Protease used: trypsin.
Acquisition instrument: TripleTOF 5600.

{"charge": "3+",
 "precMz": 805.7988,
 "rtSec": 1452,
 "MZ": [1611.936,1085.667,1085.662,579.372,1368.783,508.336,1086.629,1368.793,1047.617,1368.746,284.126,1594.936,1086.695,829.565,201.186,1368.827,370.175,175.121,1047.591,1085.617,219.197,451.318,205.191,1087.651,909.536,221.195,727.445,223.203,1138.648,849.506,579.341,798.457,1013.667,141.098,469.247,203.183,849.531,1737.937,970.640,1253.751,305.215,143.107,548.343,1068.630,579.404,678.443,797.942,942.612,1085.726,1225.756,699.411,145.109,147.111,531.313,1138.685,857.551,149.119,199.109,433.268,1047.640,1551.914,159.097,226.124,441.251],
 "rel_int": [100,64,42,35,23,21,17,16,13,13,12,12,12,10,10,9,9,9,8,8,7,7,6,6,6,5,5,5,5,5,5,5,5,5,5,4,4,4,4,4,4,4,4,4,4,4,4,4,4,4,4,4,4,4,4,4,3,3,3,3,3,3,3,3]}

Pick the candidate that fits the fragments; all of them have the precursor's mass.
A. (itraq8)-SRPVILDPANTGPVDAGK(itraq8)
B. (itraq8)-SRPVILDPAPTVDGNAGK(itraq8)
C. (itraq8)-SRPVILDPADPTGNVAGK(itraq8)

It's C: (itraq8)-SRPVILDPADPTGNVAGK(itraq8). Matched b and y ion counts: 8 for A, 8 for B and 13 for C.

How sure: confident, 99%
Peak identities:
1085.662  b7
579.372  y3
1368.783  b10
508.336  y2
1047.617  y8
284.126  internal-DPA
451.318  y1
727.445  b4-NH3
849.506  y6
1737.937  b14
970.640  b6
1253.751  b9
548.343  b2
1068.630  b7-NH3
678.443  y4
1225.756  a9
531.313  b2-NH3
857.551  b5